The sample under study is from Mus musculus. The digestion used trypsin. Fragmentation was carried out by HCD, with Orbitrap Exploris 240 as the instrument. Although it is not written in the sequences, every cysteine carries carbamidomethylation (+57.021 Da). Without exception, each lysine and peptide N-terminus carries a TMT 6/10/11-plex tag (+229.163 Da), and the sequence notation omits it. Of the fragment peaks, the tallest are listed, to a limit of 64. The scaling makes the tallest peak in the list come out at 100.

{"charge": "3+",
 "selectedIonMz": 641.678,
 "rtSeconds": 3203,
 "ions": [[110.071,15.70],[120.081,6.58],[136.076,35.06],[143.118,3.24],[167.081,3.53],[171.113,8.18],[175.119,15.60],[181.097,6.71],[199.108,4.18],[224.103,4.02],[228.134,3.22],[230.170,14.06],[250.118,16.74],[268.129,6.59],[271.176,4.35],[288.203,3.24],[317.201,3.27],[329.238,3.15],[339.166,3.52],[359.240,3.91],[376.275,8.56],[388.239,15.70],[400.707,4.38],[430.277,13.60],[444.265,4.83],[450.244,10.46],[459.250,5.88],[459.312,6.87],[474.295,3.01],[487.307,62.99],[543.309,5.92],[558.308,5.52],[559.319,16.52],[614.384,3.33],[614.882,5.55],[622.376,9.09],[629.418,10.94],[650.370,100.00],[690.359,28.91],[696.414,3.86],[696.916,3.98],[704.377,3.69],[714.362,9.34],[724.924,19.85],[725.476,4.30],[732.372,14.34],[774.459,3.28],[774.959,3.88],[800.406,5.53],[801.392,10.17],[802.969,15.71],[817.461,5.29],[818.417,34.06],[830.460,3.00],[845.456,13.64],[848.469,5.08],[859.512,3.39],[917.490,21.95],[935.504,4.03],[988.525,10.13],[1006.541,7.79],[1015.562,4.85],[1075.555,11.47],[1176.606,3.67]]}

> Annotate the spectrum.
175.119  y1
288.203  y2
359.240  y3
430.277  y4
559.319  y5
690.359  y6
818.417  y7
917.490  y8
459.250  y8^2+
988.525  y9
1075.555  y10
1176.606  y11
317.201  b1
388.239  b2
487.307  b3
650.370  b4
848.469  b6
935.504  b7
1006.541  b8
271.176  y2-NH3
800.406  y7-H2O
801.392  y7-NH3
400.707  y7-H2O^2+
450.244  y8-H2O^2+
830.460  b6-H2O
459.312  a3
622.376  a4
143.118  internal AV-CO
171.113  internal AV
181.097  internal PT-H2O
199.108  internal PT
228.134  internal VQ
136.076  imm Y
230.170  tag ion

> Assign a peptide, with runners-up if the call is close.
SAVYPTSAVQMEAALR
Certainty: 99%
Other possibilities: none

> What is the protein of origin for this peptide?
Mitochondrial peptide methionine sulfoxide reductase (Msra, Q9D6Y7), residues 157 to 172.

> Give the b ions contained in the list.
b1, b2, b3, b4, b6, b7 and b8.

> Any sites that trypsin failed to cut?
Count: 0.